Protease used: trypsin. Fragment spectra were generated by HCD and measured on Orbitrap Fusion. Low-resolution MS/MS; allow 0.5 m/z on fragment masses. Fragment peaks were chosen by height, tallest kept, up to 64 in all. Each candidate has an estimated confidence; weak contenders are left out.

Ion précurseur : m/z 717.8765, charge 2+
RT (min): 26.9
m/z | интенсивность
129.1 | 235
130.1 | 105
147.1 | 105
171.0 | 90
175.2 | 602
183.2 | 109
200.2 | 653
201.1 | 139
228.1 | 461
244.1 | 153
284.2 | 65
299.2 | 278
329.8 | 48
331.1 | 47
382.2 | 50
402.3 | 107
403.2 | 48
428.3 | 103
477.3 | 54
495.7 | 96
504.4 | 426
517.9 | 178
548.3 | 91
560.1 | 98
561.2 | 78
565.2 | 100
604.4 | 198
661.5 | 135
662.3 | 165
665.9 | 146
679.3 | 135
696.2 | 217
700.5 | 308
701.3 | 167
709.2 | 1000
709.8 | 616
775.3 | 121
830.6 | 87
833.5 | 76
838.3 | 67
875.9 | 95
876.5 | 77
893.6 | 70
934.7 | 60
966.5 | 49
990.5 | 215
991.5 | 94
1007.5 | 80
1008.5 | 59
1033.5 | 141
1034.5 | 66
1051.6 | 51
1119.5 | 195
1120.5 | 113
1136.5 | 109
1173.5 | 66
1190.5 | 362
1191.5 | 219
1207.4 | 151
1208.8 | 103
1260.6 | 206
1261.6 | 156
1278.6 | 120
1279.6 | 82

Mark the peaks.
175.2 y1
200.2 a2
228.1 b2
299.2 b3
331.1 y2
428.3 b4
477.3 y3-NH3
504.4 y8(2+)
548.3 y4-NH3
565.2 y4
604.4 y10(2+)
662.3 y5-NH3
679.3 y5
709.2 parent-H2O(2+)
709.8 parent-NH3(2+)
775.3 y6-NH3
876.5 y7-NH3
893.6 y7
990.5 y8-NH3
991.5 y8-NH3 isotope
1007.5 y8
1008.5 y8 isotope
1119.5 y9-NH3
1120.5 y9-NH3 isotope
1136.5 y9
1190.5 y10-NH3
1191.5 y10-NH3 isotope
1207.4 y10
1260.6 b11
1261.6 b11 isotope

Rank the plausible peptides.
* NLAENTLNAYRR | 99%

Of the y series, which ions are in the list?
y1, y2, y4, y5, y7, y8, y9 and y10.

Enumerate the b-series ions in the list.
b2, b3, b4 and b11.

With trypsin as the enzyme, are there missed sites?
1, after R11.